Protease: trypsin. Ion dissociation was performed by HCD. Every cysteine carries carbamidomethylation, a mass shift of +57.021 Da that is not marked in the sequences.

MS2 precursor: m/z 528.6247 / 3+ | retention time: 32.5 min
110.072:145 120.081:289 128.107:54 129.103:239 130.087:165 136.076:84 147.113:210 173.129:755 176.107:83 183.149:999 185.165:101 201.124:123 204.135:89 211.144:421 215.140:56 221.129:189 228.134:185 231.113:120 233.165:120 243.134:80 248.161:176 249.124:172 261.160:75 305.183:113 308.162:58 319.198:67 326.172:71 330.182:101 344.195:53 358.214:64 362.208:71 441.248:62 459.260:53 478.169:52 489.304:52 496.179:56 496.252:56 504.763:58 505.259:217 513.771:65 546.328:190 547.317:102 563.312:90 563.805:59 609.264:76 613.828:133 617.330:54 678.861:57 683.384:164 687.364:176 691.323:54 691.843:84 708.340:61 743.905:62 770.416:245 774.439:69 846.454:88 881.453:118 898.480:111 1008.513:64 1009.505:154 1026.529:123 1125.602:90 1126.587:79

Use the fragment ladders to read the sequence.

The precursor, m/z 528.6247 with charge state 3+, has neutral mass 1582.852 Da.

Here is the y series, read from the C-terminus and starting from water plus a proton (19.018):
y1 147.113: +128.095 = K
y2 248.161: +101.048 = T
y3 319.198: +71.037 = A
y5 489.304: +170.106 = a gap consistent with A + V, or G + L/I
y6 546.328: +57.024 = G
y7 683.384: +137.056 = H
y8 770.416: +87.032 = S
y9 898.480: +128.064 = Q
y10 1026.529: +128.049 = Q
y11 1125.602: +99.073 = V
Last y ion to whole peptide (MH+): 458.26 = an unread stretch

The b-ion series, read from the N-terminus, with a start of 1.007 (one proton):
b2 211.144: +210.137 = a gap consistent with L/I + P
b3 358.214: +147.070 = F
b4 459.260: +101.046 = T

That gives [gap 210.137]FTVQQSHG[gap 170.106]ATK; these steps do not settle the rest.

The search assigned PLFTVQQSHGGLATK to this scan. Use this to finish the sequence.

PL accounts for the 210.137 gap (calc. 210.137).
GL accounts for the 170.106 gap (calc. 170.106).
Peptide mass: 1582.847 Da (calculated).

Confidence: high, 99%
Assigned peaks: 147.11 [y1] | 248.16 [y2] | 319.20 [y3] | 489.30 [y5] | 546.33 [y6] | 683.38 [y7] | 770.42 [y8] | 898.48 [y9] | 1026.53 [y10] | 513.77 [y10++] | 1125.60 [y11] | 613.83 [y12++] | 687.36 [y13++] | 743.91 [y14++] | 211.14 [b2] | 358.21 [b3] | 459.26 [b4] | 129.10 [y1-H2O] | 130.09 [y1-NH3] | 881.45 [y9-NH3] | 1009.51 [y10-NH3] | 504.76 [y10-H2O++] | 505.26 [y10-NH3++] | 441.25 [b4-H2O] | 183.15 [a2] | 173.13 [int(TV-CO)] | 201.12 [int(TV)] | 221.13 [int(FT-CO)] | 228.13 [int(VQ)] | 231.11 [int(FT-H2O)] | 233.17 [int(LF-CO)] | 249.12 [int(FT)] | 261.16 [int(LF)] | 344.20 [int(LFT-H2O)] | 362.21 [int(LFT)] | 110.07 [imm H] | 120.08 [imm F]